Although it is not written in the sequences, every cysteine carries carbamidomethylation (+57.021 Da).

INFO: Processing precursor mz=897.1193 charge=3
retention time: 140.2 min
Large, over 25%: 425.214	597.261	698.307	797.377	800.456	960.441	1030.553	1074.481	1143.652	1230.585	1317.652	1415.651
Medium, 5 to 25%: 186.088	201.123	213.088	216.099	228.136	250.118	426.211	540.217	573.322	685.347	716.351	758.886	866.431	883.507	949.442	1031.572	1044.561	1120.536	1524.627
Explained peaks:
internal GQ	186.088
internal VT	201.123
internal GTG	216.099
y(3)	425.214
y(5)	597.261
y(6)	698.307
b(15)++	758.886
y(7)	797.377
b(8)	800.456
b(9)-H2O	883.507
y(8)	960.441
b(10)	1030.553
y(9)	1074.481
b(11)	1143.652
y(11)	1230.585
y(13)	1415.651
Top hit: KMGTGLLVTELMGQGVNYVTGDYSR
Posterior probability: 99%
Chemical formula: C116H189N31O38S2
Cleavages seen: 12 of 24
Protein match: Peptidase required for the maturation and secretion of the antibiotic peptide MccB17 (pmbA, Q1LK79)
Position in protein: 371-395
Stretches of unproven order: K1-V8, T9-E10, G13-Q14, G21-D22, Y23-R25

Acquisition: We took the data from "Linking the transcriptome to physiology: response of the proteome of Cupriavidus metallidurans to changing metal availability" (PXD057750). Sample: Cupriavidus metallidurans CH34. Sample conditions: medium: Tris-buffered mineral salt medium with sodium gluconate. Proteolysis was carried out with trypsin. The peptide ions were fragmented by HCD; the mass spectrometer was Orbitrap Exploris 480.